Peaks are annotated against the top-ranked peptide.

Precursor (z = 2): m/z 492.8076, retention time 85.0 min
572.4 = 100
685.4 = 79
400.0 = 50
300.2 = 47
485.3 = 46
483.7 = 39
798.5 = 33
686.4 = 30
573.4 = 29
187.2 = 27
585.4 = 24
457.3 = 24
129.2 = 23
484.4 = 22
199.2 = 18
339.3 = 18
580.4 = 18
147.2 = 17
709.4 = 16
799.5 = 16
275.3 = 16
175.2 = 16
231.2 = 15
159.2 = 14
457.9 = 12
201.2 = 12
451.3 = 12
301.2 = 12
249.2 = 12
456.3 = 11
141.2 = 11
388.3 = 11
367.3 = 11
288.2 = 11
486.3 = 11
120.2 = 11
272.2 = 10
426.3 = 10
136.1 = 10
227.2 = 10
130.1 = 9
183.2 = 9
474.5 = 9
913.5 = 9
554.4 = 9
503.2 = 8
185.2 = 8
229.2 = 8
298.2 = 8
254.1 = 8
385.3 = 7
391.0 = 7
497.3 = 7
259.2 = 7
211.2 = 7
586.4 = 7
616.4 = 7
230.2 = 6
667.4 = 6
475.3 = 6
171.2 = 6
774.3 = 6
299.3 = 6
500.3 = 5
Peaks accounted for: 147.2 [y1] | 187.2 [b2] | 272.2 [a3] | 275.3 [y2] | 300.2 [b3] | 385.3 [a4] | 388.3 [y3] | 400.0 [y7(2+)] | 457.3 [y8(2+)] | 483.7 [parent-18(2+)] | 485.3 [y4] | 486.3 [y4+i] | 500.3 [b5] | 554.4 [y5-18] | 572.4 [y5] | 573.4 [y5+i] | 667.4 [y6-18] | 685.4 [y6] | 686.4 [y6+i] | 798.5 [y7] | 799.5 [y7+i] | 913.5 [y8]
Candidate: ADLLSPLKK
Conf.: confident
Close rivals: none in contention
PTMs: none
Elemental formula: C45H81N11O13
Theoretical neutral mass: 983.6015 Da
Intensity explained: 57%
Cleavages seen: 8 of 8
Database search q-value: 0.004
Taxon: Mus musculus
Observed mass: 983.601 Da
Specificity: one end was not made by the enzyme
Residues the ladder does not order: none

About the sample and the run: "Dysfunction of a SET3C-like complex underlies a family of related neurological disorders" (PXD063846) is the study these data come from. Sample source (organism): Mus musculus. enzyme=trypsin. The peptide ions were fragmented by HCD. Fragment masses are of low resolution, good to about 0.5 m/z.